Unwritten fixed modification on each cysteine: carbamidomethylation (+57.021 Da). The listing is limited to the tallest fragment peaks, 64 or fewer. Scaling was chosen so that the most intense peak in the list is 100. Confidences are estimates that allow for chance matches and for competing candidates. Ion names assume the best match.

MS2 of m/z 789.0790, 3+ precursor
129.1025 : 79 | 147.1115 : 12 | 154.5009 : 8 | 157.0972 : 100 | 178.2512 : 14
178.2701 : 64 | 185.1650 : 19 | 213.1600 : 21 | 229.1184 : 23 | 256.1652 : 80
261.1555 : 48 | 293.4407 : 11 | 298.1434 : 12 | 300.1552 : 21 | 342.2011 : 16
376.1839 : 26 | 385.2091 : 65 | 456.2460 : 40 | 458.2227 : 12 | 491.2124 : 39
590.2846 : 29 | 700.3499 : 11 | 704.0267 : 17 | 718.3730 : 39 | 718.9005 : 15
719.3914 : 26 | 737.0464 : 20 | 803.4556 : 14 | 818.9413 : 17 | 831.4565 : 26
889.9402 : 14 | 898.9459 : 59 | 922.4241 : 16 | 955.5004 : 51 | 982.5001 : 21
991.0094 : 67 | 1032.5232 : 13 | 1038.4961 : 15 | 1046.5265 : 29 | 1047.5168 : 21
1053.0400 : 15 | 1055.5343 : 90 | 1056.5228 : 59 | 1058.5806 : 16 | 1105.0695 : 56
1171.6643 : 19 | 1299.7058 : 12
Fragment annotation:
mz,ion
147.11,y(1) +K
261.16,y(2) +N
376.18,y(3) +D
491.21,y(4) +D
590.28,y(5) +V
718.37,y(6) +K
831.46,y(7) +I
1058.58,y(9) +NL
1171.66,y(10) +I
1299.71,y(11) +Q
718.90,y(12)^2+ +H
818.94,y(14)^2+ +AE
898.95,y(15)^2+ +C
955.50,y(16)^2+ +L
991.01,y(17)^2+ +A
1055.53,y(18)^2+ +E
704.03,y(18)^3+
1105.07,y(19)^2+ +V
737.05,y(19)^3+
157.10,b(1) +(carb)-L
256.17,b(2) +V
385.21,b(3) +E
456.25,b(4) +A
1053.04,b(18)^2+
700.35,y(6)-H2O
889.94,y(15)-H2O^2+
982.50,y(17)-NH3^2+
1046.53,y(18)-H2O^2+
129.10,a(1)
229.12,internal VE
300.16,internal VEA
458.22,internal KVDD
Putative IDs:
1) (carb)-LVEALCAEHQINLIKVDDNK - probable
Modified residues: carbamylation on the N-terminus
Formula: C101H169N29O34S
Intensity explained: 78%
Backbone bonds with an ion: 17 of 19
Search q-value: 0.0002
Source protein: Small ribosomal subunit protein eS12 (Rps12, P63323)
Position in protein: 64-83
Species: Mus musculus
Neutral mass: 2364.215 Da
Residues whose order the peaks leave open: A7-E8, N12-L13

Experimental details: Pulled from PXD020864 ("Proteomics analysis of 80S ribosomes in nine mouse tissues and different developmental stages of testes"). Sample source (organism): Mus musculus. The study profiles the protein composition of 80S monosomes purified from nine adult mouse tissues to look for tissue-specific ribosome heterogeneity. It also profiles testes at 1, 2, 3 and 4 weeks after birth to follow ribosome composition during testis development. Conditions of this sample: material: kidney; time: adult; extract: 80S ribosome (monosome) proteins. Enzymatic digestion was performed using trypsin. For these measurements the instrument was Orbitrap Fusion Lumos and fragmentation was done by HCD.